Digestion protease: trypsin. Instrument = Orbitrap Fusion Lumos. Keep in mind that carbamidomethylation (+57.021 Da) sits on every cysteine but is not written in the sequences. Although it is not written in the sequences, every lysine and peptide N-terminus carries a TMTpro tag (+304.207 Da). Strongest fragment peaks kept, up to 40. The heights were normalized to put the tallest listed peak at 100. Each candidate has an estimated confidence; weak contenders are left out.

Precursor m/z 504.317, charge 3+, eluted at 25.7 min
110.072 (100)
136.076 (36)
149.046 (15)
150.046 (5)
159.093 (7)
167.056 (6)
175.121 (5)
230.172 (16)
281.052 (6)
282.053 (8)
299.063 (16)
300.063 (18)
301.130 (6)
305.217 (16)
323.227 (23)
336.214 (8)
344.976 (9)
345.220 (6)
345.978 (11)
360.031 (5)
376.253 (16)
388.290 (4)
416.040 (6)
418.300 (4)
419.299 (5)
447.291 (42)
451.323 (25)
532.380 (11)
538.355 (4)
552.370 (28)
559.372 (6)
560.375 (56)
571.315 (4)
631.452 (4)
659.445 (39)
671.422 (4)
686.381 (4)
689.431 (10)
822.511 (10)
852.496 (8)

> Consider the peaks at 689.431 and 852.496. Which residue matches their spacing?
Observed 163.065, residue mass 163.063, matched to tyrosine (Y).

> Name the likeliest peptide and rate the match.
#1 AAIVYHTK | 99%

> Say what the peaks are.
m/z 110.072: H immonium
m/z 136.076: Y immonium
m/z 301.130: internal-YH
m/z 305.217: tag ion
m/z 336.214: y3-H2O++
m/z 345.220: y3++
m/z 376.253: b1
m/z 419.299: a2
m/z 447.291: b2
m/z 451.323: y1
m/z 532.380: a3
m/z 552.370: y2
m/z 560.375: b3
m/z 631.452: a4
m/z 659.445: b4
m/z 671.422: y3-H2O
m/z 689.431: y3
m/z 822.511: b5
m/z 852.496: y4

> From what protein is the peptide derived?
FMR1-interacting protein NUFIP2 (Nufip2, Q5F2E7), residues 657 to 664.

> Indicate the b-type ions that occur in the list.
b1, b2, b3, b4 and b5.

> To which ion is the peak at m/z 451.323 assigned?
m/z 451.323: y1, the last residue (K), charge 1+.